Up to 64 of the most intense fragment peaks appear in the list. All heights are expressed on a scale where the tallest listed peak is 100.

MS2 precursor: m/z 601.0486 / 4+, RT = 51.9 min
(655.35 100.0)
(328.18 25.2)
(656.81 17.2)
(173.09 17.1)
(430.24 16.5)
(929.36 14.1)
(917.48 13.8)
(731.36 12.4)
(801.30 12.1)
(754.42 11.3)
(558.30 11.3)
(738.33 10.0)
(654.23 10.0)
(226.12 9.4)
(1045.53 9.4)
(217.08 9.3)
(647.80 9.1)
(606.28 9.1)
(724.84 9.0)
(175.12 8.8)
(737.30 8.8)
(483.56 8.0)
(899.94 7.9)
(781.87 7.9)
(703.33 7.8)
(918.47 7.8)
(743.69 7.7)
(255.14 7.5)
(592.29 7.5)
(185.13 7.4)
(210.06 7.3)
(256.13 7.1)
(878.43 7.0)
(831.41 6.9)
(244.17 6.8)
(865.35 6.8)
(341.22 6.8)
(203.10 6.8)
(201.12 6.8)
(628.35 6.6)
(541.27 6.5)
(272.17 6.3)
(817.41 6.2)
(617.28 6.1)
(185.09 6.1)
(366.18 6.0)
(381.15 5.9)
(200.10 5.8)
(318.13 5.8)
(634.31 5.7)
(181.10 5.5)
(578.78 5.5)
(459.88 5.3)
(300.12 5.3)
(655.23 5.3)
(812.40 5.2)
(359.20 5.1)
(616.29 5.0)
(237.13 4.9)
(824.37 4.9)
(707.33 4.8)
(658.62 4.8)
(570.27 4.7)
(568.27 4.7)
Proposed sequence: ATTTDIHVHQDHQYVPQASPR
Estimated confidence: very strong, 99%
Also possible: none
Modified residues: none | Calculated monoisotopic mass: 2400.1571 Da | Error: +3.4 ppm | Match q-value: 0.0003 | Precursor neutral mass: 2400.165 Da | Stretches of unproven order: A1-T2, T3-I6, H9-H12
Peaks accounted for: {"y1 +R": 175.12, "y2 +P": 272.17, "y3 +S": 359.20, "y4 +A": 430.24, "y5 +Q": 558.30, "y6 +P": 655.35, "y6^2": 328.18, "y7 +V": 754.42, "y8 +Y": 917.48, "y9 +Q": 1045.53, "y13^2": 781.87, "y14^2 +V": 831.41, "y15^2 +H": 899.94, "y19^3": 743.69, "b2 +AT": 173.09, "b14^2": 824.37, "y2-17": 255.14, "y5-17": 541.27, "b3-18": 256.13, "int. SP": 185.09, "int. QA": 200.10, "int. TT": 203.10, "int. TD": 217.08, "int. PQ": 226.12, "int. HV": 237.13, "int. TTD-18": 300.12, "int. TTD": 318.13, "int. HQD": 381.15}

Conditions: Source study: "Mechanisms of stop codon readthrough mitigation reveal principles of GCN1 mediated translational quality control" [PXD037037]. Species listed for the study: Caenorhabditis elegans and Homo sapiens. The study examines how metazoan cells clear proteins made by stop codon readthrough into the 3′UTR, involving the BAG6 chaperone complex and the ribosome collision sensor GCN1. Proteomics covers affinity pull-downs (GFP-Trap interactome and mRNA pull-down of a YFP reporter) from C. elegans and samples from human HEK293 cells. Worm lysates were used for GFP-Trap or UV-crosslinked biotinylated-probe mRNA pull-down. Bound proteins were digested on-bead with the iST kit (trypsin) and measured label-free on a Q Exactive HF. Digestion enzyme: trypsin. The measurements used Q Exactive HF as the mass spectrometer and HCD for fragmentation.